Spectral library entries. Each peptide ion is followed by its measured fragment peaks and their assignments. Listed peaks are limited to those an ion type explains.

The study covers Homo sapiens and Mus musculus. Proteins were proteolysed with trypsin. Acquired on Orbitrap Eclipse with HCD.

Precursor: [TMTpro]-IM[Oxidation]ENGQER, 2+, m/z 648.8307
158.092 59 y1-NH3
175.119 272 y1
305.214 117 tag ion
390.303 416 a1
418.298 209 b1
489.242 62 y4
501.335 55 b2-CH4SO
586.258 101 y5-NH3
603.284 241 y5
616.831 999 precursor-CH4SO^2
630.378 76 b3-CH4SO
714.317 148 y6-H2O
732.327 84 y6
744.422 48 b4-CH4SO
801.443 54 b5-CH4SO
815.364 173 y7-CH4SO
Chance of being right: 99%

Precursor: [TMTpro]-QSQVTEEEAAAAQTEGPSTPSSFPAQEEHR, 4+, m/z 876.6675
167.081 97 internal PS-H2O
175.119 146 y1
185.092 88 internal PS
203.102 86 internal TE-CO
213.087 166 internal TE-H2O
231.097 229 internal TE
241.082 188 internal EE-H2O
259.092 254 internal EE
312.178 236 y2
360.140 138 internal TEE
433.273 407 b1
441.220 92 y3
520.305 178 b2
570.263 85 y4
620.369 89 a3
630.353 101 b3-H2O
648.364 743 b3
719.438 104 a4
747.432 799 b4
830.468 132 b5-H2O
848.479 328 b5
866.411 694 y7
977.522 300 b6
1013.480 175 y8
1100.510 126 y9
1106.565 142 b7
1187.543 118 y10
1284.595 999 y11
1385.642 85 y12
1569.728 97 y14
1626.748 139 y15
Chance of being right: 99%